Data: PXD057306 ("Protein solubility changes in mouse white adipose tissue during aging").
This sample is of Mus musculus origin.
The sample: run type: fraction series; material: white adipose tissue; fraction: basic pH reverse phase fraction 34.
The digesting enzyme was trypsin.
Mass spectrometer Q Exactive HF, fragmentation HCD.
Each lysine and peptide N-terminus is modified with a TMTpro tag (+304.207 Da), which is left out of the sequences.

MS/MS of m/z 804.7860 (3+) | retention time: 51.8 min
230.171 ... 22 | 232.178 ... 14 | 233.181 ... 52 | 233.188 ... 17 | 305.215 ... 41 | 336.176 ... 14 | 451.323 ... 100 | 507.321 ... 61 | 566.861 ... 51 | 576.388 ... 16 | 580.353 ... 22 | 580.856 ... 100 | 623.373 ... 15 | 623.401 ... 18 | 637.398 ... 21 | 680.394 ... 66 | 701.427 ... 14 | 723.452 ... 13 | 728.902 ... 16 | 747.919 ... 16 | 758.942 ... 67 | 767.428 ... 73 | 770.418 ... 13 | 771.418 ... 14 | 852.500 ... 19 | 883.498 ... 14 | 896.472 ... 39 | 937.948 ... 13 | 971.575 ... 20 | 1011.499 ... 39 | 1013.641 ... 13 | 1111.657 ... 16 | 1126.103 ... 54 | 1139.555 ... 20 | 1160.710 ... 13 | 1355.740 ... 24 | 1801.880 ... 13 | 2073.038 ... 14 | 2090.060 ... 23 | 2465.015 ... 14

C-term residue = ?
Lysine, K.

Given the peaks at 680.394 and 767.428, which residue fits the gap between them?
The residue mass of serine (S) is 87.032, which matches the gap of 87.034.

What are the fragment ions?
451.323 = y1 +K, 623.373 = y3 +GD, 680.394 = y4 +G, 767.428 = y5 +S, 896.472 = y6 +E, 1011.499 = y7 +D, 1139.555 = y8 +Q, 1013.641 = b3 +KFE, 507.321 = b3++, 1160.710 = b4 +F, 580.856 = b4++, 637.398 = b5++ +I, 701.427 = b6++ +Q, 758.942 = b7++ +D, 305.215 = cleaved tag

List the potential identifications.
KFEFIQDESGGDK
How sure: confident, 99%

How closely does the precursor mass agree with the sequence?
Using the theoretical m/z of 804.7791, one obtains an error of +8.6 ppm.